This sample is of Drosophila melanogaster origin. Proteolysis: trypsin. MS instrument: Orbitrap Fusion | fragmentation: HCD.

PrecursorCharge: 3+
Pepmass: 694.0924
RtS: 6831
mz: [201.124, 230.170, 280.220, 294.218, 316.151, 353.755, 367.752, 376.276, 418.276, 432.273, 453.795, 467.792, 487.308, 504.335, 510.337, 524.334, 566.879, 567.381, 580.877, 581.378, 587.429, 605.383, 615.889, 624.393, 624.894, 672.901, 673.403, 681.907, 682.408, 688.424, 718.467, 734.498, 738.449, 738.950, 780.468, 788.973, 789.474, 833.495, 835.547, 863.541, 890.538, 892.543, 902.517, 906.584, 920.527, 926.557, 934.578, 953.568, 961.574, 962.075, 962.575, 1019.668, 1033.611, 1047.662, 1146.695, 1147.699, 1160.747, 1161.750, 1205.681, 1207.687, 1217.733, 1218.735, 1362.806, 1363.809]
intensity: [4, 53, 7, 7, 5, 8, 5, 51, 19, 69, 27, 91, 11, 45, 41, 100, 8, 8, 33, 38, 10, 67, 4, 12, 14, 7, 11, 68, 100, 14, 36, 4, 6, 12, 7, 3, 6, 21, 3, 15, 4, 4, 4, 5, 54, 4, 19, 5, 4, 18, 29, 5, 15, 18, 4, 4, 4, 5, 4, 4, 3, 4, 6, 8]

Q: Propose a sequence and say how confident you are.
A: {"[TMT6plex]-K[TMT6plex]FEALISDLTQK[TMT6plex]": "99%"}

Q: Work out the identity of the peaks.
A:
y1: 376.276
y2: 504.335
y3: 605.383
y4: 718.467
y5: 833.495
y6: 920.527
y7: 1033.611
y8: 1146.695
y9: 1217.733
b1: 587.429
b1²⁺: 294.218
b2: 734.498
b2²⁺: 367.752
b3: 863.541
b3²⁺: 432.273
b4: 934.578
b4²⁺: 467.792
b5: 1047.662
b5²⁺: 524.334
b6: 1160.747
b6²⁺: 580.877
b7²⁺: 624.393
b8: 1362.806
b8²⁺: 681.907
b9²⁺: 738.449
b10²⁺: 788.973
y2-NH3: 487.308
y6-H2O: 902.517
b8-H2O²⁺: 672.901
a3: 835.547
a4: 906.584
a5: 1019.668
precursor-NH3³⁺: 688.424
IS internal: 201.124
ISD internal: 316.151
tag ion: 230.170
b6²⁺ 13C: 581.378
b7²⁺ 13C: 624.894
b8-H2O²⁺ 13C: 673.403
b8²⁺ 13C: 682.408
b10²⁺ 13C: 789.474
y8 13C: 1147.699
b6 13C: 1161.750
y9 13C: 1218.735
b8 13C: 1363.809

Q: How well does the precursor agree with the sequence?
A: By calculation the m/z is 694.0922, which means an error of +0.3 ppm.

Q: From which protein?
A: Spectrin beta chain (beta-Spec, Q00963), residues 1563 to 1574; number of other genes with the same peptide: 1.

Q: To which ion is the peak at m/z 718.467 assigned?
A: The ion observed at m/z 718.467 is y4. It represents the last 4 residues (LTQK), charge 1+.